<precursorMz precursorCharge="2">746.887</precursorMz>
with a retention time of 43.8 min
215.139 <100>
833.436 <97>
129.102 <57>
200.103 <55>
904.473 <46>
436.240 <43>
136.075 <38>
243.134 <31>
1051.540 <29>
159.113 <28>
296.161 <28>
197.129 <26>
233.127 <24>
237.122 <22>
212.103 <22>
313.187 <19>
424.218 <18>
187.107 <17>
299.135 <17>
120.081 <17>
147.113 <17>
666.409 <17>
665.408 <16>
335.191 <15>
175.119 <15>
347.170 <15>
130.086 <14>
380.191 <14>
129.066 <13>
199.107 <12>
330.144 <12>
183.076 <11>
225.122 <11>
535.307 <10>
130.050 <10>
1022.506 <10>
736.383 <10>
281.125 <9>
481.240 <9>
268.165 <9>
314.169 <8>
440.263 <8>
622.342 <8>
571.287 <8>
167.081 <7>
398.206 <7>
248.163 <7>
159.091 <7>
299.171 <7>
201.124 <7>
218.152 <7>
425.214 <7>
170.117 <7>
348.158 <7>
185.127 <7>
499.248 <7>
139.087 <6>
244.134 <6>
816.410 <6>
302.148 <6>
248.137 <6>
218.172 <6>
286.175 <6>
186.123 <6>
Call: EIAQFAPNSVTSTK
Conf.: very strong, 99%
Next best: none in contention
Mods: none
Formula: C65H105N17O23
Bonds covered: 12 of 13
Neutral mass: 1491.759 Da
Assigned peaks:
215.139 → a2
833.436 → y8
129.102 → y1-H2O
200.103 → internal AQ
904.473 → y9
436.240 → y4
243.134 → b2
1051.540 → y10
159.113 → internal SV-CO
296.161 → b3-H2O
212.103 → internal PN
313.187 → internal IAQ
424.218 → b4-H2O
187.107 → internal SV
299.135 → internal PNS
120.081 → imm F
147.113 → y1
335.191 → y3
347.170 → internal AQF
130.086 → y1-NH3
225.122 → b2-H2O
535.307 → y5
736.383 → y7
281.125 → internal PNS-H2O
314.169 → b3
622.342 → y6
571.287 → b5-H2O
398.206 → internal PNSV
248.163 → y2
201.124 → internal VT
185.127 → internal IA
499.248 → internal PNSVT
816.410 → y8-NH3
286.175 → a3

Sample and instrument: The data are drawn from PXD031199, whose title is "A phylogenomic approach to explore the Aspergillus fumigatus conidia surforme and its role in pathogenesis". Experimental condition: material: conidial surface peptides (trypsin shaving); medium: potato dextrose agar. The enzyme used for digestion was trypsin. Measurements were performed with Q Exactive HF as the instrument.